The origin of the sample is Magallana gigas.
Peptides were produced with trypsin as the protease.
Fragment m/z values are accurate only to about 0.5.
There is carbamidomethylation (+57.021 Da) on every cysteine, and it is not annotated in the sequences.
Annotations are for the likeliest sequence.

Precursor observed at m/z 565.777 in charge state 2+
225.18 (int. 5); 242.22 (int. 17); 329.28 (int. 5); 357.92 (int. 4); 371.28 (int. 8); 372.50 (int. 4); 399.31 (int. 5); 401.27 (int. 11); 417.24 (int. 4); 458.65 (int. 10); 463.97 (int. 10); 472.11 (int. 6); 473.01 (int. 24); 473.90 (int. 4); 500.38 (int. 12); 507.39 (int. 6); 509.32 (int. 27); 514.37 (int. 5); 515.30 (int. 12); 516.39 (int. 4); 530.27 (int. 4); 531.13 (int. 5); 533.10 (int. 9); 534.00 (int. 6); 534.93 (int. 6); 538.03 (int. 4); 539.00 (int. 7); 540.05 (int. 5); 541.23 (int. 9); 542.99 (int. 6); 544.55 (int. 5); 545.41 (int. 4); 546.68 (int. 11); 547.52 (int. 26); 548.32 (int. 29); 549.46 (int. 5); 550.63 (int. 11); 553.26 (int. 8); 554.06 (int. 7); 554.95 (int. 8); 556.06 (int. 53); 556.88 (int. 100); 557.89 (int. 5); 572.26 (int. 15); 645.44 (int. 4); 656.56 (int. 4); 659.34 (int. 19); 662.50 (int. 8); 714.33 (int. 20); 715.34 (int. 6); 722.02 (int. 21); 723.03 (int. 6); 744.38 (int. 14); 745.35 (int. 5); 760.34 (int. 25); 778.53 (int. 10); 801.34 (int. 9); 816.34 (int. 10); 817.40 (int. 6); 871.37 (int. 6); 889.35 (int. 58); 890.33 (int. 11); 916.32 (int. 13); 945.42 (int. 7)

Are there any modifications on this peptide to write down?
None to report.

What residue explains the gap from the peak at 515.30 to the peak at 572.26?
The peaks are 56.96 apart, matching glycine (G) with residue mass 57.02.

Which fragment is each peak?
515.30 = y4; 572.26 = y5; 659.34 = y6; 760.34 = y7; 889.35 = y8; 509.32 = y9^2; 242.22 = b2; 371.28 = b3; 472.11 = b4; 401.27 = y3-NH3; 871.37 = y8-H2O; 225.18 = b2-NH3; 541.23 = b5-H2O; 556.88 = precursor-H2O^2; 516.39 = y4 M+1; 890.33 = y8 M+1

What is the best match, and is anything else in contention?
  IQETSGPENR (confidence 0.99)

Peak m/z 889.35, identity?
That's y8 at m/z 889.35, in other words the last 8 residues (ETSGPENR), charge 1+.

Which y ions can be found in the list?
y4, y5, y6, y7, y8 and y9.

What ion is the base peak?
The ion precursor-H2O^2 accounts for m/z 556.88: the whole peptide after loss of water.

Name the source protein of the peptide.
Cilia- and flagella-associated protein 206 (CGI_10027229, K1QHP8), residues 381 to 390; the same sequence is also encoded elsewhere (other genes: 2).